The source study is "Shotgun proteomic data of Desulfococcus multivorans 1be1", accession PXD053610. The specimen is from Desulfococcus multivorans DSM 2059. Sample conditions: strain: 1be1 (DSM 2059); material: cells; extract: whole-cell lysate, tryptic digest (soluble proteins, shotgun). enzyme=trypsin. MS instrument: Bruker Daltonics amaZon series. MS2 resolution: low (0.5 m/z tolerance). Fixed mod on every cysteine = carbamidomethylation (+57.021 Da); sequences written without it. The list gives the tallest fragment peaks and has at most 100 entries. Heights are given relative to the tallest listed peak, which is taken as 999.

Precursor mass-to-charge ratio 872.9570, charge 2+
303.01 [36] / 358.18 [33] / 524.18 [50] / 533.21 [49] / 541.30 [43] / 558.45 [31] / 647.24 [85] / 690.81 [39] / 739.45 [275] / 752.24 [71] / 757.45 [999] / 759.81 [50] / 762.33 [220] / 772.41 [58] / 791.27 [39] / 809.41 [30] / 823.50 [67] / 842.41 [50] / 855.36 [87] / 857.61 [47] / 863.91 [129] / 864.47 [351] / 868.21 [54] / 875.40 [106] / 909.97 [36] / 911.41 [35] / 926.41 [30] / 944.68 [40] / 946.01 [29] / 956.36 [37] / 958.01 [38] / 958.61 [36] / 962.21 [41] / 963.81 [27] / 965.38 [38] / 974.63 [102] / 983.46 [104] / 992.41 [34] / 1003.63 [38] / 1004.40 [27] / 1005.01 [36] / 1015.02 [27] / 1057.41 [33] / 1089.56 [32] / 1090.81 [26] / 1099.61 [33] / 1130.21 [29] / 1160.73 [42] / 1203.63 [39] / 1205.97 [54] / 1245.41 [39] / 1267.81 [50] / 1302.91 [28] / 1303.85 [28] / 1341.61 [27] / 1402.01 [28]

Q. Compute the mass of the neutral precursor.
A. 1743.899 Da, calculated as (m/z − 1.00728) × 2.

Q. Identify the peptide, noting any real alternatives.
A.
1. IETVVNDVIDNETGAR | 0.99

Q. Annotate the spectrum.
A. 303.01 (y3), 524.18 (b5-H2O), 533.21 (y5), 647.24 (y6), 762.33 (y7), 842.41 (a8), 863.91 (precursor-H2O²⁺), 875.40 (y8), 956.36 (y9-H2O), 974.63 (y9), 983.46 (b9), 1089.56 (y10), 1203.63 (y11), 1341.61 (b12)

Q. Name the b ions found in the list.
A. b9 and b12.

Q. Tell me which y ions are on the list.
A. y3, y5, y6, y7, y8, y9, y10 and y11.

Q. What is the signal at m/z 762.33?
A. mz=762.33; ion=y7; description=the last 7 residues (DNETGAR), charge 1+

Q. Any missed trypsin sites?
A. None.